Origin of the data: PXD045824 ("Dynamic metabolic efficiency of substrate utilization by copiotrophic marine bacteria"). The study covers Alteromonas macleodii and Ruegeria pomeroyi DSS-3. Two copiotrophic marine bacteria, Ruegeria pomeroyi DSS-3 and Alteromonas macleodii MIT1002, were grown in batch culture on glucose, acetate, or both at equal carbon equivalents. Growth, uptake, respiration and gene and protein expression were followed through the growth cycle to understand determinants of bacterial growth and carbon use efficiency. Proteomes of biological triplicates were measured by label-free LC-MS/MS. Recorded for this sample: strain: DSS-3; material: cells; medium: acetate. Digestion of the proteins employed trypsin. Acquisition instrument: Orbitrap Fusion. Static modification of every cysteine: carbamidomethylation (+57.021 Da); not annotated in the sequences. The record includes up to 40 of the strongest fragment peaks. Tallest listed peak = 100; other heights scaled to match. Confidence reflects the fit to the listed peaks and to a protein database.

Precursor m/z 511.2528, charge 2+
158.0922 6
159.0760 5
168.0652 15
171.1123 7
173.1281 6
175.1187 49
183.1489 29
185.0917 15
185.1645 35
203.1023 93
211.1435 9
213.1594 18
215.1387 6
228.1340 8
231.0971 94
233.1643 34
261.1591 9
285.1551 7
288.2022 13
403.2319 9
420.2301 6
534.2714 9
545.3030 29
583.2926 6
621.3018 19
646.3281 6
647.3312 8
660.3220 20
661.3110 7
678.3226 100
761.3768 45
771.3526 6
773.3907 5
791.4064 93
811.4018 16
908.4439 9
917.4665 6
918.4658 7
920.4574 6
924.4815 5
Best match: TEIGSMLDR - 99%
Calculated mass: 1020.4910 Da
Error: +0.1 ppm
Explained intensity: 56%
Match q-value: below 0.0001
Precursor neutral mass: 1020.491 Da
Order not shown by the fragments: L7-D8
Peak identities: y1-NH3 158.0922; internal-IG 171.1123; y1 175.1187; a2 203.1023; b2 231.0971; y3 403.2319; y4 534.2714; y5 621.3018; y6 678.3226; y7-H2O 773.3907; y7 791.4064; y8 920.4574